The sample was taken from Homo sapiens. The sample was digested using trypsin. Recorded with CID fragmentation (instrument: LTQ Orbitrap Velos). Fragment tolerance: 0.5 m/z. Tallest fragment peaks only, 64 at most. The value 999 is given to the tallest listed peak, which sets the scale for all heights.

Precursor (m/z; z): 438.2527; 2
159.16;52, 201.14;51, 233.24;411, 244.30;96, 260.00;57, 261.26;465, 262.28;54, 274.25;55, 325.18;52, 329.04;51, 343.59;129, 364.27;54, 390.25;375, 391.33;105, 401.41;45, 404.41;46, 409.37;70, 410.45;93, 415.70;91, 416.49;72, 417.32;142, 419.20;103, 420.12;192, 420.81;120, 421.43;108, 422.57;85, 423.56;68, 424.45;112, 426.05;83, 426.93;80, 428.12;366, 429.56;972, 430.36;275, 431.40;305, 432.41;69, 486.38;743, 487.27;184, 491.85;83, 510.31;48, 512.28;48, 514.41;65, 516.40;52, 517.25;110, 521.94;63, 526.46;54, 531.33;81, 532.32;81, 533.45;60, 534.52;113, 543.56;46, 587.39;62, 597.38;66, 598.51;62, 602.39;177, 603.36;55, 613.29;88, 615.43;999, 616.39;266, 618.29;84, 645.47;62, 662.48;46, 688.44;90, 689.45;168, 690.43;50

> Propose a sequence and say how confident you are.
FLEPKNK
Est. probability: 0.90

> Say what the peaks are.
a2 (233.24), y2 or b2 (261.26), b3 (390.25), b3 isotope (391.33), parent-H2O++ (429.56), y4 (486.38), a5 (587.39), y5 (615.43), y5 isotope (616.39)

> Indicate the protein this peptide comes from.
Zinc finger homeobox protein 3 (ZFHX3, Q15911), residues 339 to 345.

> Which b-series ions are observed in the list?
b3.

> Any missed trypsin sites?
Count: 1. Location: after K5.